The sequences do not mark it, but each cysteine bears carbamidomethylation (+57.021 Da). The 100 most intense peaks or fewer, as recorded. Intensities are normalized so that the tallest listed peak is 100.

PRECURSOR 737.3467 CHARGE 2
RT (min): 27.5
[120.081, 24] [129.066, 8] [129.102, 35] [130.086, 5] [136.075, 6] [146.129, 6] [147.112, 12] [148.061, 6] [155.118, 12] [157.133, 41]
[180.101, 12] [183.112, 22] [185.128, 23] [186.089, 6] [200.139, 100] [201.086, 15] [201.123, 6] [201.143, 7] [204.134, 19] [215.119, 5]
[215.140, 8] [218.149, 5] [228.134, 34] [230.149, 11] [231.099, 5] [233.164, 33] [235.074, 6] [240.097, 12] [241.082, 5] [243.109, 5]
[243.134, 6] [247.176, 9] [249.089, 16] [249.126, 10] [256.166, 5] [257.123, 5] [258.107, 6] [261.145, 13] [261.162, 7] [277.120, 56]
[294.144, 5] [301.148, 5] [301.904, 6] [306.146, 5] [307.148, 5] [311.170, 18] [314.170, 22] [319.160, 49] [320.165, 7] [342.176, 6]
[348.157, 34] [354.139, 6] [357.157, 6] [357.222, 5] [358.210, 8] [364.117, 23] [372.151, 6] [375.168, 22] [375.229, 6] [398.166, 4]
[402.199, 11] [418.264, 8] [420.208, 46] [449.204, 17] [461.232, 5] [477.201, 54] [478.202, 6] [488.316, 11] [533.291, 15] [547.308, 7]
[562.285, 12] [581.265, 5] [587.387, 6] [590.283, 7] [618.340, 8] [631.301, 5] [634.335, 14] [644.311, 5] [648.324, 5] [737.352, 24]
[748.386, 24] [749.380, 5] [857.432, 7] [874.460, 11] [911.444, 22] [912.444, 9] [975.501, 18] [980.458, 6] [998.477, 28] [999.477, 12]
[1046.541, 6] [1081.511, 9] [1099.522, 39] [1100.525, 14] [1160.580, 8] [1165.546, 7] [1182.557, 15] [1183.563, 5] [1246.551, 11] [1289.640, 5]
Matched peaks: 147.112 [y1] | 204.134 [y2] | 319.160 [y3] | 420.208 [y4] | 533.291 [y5] | 634.335 [y6] | 748.386 [y7] | 911.444 [y8] | 998.477 [y9] | 1099.522 [y10] | 1246.551 [y11] | 228.134 [b2] | 375.168 [b3] | 129.102 [y1-H2O] | 130.086 [y1-NH3] | 301.148 [y3-H2O] | 402.199 [y4-H2O] | 980.458 [y9-H2O] | 1081.511 [y10-H2O] | 1182.557 [y11-CH4SO] | 311.170 [b3-CH4SO] | 357.157 [b3-H2O] | 200.139 [a2] | 449.204 [internal-LM(ox)TS] | 136.075 [imm. Y] | 201.143 [a2 isotope] | 320.165 [y3 isotope] | 912.444 [y8 isotope] | 999.477 [y9 isotope] | 1100.525 [y10 isotope] | 1183.563 [y11-CH4SO isotope]
Match: NLM(ox)TSYNTLTN(deam)GK
Probability: 99%
PTMs: oxidation on M3 and deamidation on N11
Theoretical neutral mass: 1472.6817 Da
Error: -1.9 ppm
Intensity explained: 44%
Backbone bonds with an ion: 11 of 12
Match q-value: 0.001
Residues the ladder does not order: N1-L2

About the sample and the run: Protease used: trypsin. Fragmentation by HCD; spectra measured on Q Exactive.